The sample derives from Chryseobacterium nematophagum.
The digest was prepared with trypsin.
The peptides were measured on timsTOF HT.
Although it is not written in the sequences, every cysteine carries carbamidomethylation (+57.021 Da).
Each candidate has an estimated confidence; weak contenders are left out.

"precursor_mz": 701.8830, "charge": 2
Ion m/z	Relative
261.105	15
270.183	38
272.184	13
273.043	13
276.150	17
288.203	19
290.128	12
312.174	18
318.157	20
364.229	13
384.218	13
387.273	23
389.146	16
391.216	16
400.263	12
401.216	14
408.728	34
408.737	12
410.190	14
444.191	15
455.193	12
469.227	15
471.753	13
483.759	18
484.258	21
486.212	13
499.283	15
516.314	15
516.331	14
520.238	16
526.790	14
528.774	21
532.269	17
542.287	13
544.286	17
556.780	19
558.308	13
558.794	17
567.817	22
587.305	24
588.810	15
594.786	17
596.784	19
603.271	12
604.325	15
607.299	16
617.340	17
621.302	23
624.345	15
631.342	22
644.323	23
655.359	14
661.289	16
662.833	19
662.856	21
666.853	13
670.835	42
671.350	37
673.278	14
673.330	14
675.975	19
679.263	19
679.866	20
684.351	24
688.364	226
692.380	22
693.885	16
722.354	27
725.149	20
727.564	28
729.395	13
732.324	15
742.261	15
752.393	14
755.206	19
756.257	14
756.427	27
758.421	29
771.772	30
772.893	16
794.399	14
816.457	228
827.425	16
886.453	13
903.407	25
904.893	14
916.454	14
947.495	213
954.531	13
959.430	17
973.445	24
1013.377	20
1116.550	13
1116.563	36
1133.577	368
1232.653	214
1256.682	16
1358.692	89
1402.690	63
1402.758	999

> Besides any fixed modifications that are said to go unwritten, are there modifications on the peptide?
No, none to report.

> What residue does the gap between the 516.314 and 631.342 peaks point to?
Observed difference: 115.028. Matching residue: aspartate (D). Residue mass: 115.027.

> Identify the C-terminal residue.
The residue is arginine (R).

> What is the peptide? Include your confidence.
  AVVWMKGDEIVR: very high, 99%

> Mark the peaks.
mz,ion
270.183,b3
387.273,y3
408.728,y7++
499.283,y4-NH3
516.314,y4
556.780,b10-NH3++
587.305,b5
631.342,y5
688.364,y6
816.457,y7
947.495,y8
1116.550,y9-NH3
1133.577,y9
1232.653,y10
1402.758,prec

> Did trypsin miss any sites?
missed=1; after K6.

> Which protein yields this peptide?
Fe-S-binding domain-containing protein (D1632_05255, A0A3M7LC55), residues 249 to 260; it is shared, with other genes numbering 1.

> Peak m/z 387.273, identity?
Peak at m/z 387.273, assigned y3: the last 3 residues (IVR), charge 1+.

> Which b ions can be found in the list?
b3 and b5.